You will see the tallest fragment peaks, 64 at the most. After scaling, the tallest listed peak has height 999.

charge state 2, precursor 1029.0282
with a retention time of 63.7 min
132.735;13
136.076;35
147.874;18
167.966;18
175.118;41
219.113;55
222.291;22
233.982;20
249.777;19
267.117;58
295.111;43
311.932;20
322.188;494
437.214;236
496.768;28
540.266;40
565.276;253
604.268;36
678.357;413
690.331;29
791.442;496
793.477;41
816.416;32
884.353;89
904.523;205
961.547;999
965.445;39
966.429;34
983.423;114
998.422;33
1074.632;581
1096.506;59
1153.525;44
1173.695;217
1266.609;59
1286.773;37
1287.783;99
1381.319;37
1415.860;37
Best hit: YMMSEELVLGILLQDFR
Est. probability: 0.99
PTMs: none | Calculated monoisotopic mass: 2056.0373 Da | Precursor error: +2.2 ppm | Backbone bonds with an ion: 12 of 16 | Organism: Homo sapiens | Precursor neutral mass: 2056.042 Da | Order taken from the database: Y1-M2, M3-E6
Fragment matches: [(136.076, "immonium Y"), (175.118, "y1"), (267.117, "a2"), (295.111, "b2"), (322.188, "y2"), (437.214, "y3"), (565.276, "y4"), (678.357, "y5"), (791.442, "y6"), (884.353, "b7"), (904.523, "y7"), (961.547, "y8"), (983.423, "b8"), (1074.632, "y9"), (1096.506, "b9"), (1153.525, "b10"), (1173.695, "y10"), (1266.609, "b11"), (1286.773, "y11")]

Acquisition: Organism: Homo sapiens. The enzyme used for digestion was trypsin. MS/MS fragmentation: HCD.